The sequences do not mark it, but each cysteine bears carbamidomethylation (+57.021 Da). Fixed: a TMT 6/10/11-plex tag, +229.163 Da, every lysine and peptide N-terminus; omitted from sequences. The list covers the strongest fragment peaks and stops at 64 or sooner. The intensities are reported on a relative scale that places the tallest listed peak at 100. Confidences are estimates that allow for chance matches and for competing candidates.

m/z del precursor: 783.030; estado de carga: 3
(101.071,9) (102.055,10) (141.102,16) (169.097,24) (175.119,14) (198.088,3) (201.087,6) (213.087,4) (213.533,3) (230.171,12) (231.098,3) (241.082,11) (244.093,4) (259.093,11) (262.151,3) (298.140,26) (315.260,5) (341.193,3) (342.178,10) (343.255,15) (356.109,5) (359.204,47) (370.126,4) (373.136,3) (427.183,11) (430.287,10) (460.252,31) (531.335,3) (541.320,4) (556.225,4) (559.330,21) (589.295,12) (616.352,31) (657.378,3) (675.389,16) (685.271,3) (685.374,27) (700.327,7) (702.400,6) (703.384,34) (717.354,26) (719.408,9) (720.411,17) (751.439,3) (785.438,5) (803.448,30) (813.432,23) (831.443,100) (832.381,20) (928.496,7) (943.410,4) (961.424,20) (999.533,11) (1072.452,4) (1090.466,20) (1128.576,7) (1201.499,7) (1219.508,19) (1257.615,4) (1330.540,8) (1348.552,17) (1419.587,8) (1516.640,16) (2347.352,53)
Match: LSEGSQPAEEEEDQETPSR (confidence 99%)
Chemical formula: C92[13C]4H152N25[15N]O42; Theoretical neutral mass: 2346.0662 Da; Cleavages seen: 18 of 18; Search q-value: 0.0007; Protein: Apoptotic chromatin condensation inducer in the nucleus (ACIN1, Q9UKV3); Location: 239-257; Protein's organism: Homo sapiens; Neutral mass: 2346.068 Da; Residues whose order the peaks leave open: none
Identified fragments:
b6: 831.443
y3: 359.204
b5: 703.384
y4: 460.252
b4: 616.352
a6: 803.448
b5-18: 685.374
internal PAE: 298.140
y6: 717.354
internal PA: 169.097
b6-18: 813.432
b3: 559.330
y9: 1090.466
y7: 832.381
y8: 961.424
y10: 1219.508
y11: 1348.552
a5: 675.389
internal PA-28: 141.102
y13: 1516.640
b1: 343.255
y1: 175.119
whole tag: 230.171
y5: 589.295
internal EE-18: 241.082
internal EE: 259.093
b8: 999.533
internal PAEE: 427.183
y3-17: 342.178
b2: 430.287
imm E: 102.055
imm Q: 101.071
y12: 1419.587
y11-18: 1330.540
b7: 928.496
y6-17: 700.327
b9: 1128.576
y10-18: 1201.499
internal AE: 201.087
a1: 315.260
internal DQ: 244.093
internal PAEEE: 556.225
b10: 1257.615
y8-18: 943.410
y9-18: 1072.452
internal ET-18: 213.087
b3-18: 541.320
internal EDQ: 373.136
a3: 531.335
internal ET: 231.098
y2: 262.151
y3-18: 341.193
internal PAEEEE: 685.271

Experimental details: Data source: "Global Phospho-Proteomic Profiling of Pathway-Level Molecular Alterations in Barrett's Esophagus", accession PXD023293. Sample organism: Homo sapiens. Experimental condition: material: esophageal biopsy; multiplexed: Barrett's esophagus, paired adjacent normal and non-Barrett's control biopsies. Proteins were proteolysed with trypsin. MS used: Q Exactive HF-X. Note that fragments of known charge are reported as if singly charged.